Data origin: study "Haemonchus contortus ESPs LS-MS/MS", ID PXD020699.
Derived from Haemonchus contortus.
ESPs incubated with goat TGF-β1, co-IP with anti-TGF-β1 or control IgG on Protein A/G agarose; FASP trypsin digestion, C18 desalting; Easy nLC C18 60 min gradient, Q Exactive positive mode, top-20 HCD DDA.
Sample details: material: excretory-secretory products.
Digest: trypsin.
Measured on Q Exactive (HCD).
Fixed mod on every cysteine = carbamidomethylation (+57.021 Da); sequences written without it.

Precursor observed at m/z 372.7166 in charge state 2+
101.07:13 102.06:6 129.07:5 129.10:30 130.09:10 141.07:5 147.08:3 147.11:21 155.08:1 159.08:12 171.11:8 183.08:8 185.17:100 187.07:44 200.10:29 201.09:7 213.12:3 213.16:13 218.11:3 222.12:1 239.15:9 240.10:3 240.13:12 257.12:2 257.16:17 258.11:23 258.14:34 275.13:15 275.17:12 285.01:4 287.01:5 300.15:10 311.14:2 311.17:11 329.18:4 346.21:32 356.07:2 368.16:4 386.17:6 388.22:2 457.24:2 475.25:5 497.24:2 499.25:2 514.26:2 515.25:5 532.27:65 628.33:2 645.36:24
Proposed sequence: VLGEAQK (confidence 99%)
Modifications: none; Calculated monoisotopic mass: 743.4178 Da; Share of listed intensity explained: 85%; Bonds covered: 6 of 6; Protein match: Immunoglobulin G-binding protein A (spa, P38507); Location: 78-84; Precursor neutral mass: 743.419 Da; Order not fixed by the main ion series: none
Assignments: {"101.07": "imm(Q)", "102.06": "imm(E)", "129.10": "y1-18", "130.09": "y1-17", "147.11": "y1", "159.08": "int(GE-28)", "171.11": "int(LG)", "183.08": "int(EA-18)", "185.17": "a2", "187.07": "int(GE)", "200.10": "int(AQ)", "201.09": "int(EA)", "213.16": "b2", "240.10": "int(GEA-18)", "257.16": "y2-18", "258.11": "int(GEA)", "258.14": "y2-17", "275.17": "y2", "300.15": "int(LGE)", "329.18": "y3-17", "346.21": "y3", "386.17": "int(GEAQ)", "457.24": "y4-18", "475.25": "y4", "514.26": "y5-18", "515.25": "y5-17", "532.27": "y5", "628.33": "y6-17", "645.36": "y6"}